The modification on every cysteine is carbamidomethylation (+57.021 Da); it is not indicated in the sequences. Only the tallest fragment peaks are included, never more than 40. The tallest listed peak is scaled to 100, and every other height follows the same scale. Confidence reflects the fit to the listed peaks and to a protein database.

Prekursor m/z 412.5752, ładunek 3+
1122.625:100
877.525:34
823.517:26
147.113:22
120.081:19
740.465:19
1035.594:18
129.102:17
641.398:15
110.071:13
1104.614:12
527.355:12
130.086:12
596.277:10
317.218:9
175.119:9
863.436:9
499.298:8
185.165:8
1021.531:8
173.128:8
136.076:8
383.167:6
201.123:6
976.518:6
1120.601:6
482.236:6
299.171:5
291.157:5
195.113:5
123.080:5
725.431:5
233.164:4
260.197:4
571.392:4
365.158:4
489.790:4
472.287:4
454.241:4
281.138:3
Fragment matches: 110.071 -> imm(H), 129.102 -> y1-H2O, 130.086 -> y1-NH3, 147.113 -> y1, 173.128 -> a2, 201.123 -> b2, 260.197 -> y2, 317.218 -> y3, 383.167 -> internal-SGTH, 489.790 -> y9++, 527.355 -> y5, 641.398 -> y6, 740.465 -> y7, 877.525 -> y8, 976.518 -> b10, 1035.594 -> y10, 1104.614 -> y11-H2O, 1122.625 -> y11
Call: ISGTHVNPLGLK
Conf.: confident, 99%
Formula: C55H94N16O16
Calculated monoisotopic mass: 1234.7034 Da
Explained intensity: 66%
Bonds covered: 10 of 11
Observed mass: 1234.704 Da

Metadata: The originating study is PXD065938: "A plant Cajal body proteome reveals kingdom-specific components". The sample analysed here came from Nicotiana benthamiana. The digestion used trypsin. Fragment m/z values are singly charged equivalents where a charge could be assigned, and as recorded otherwise.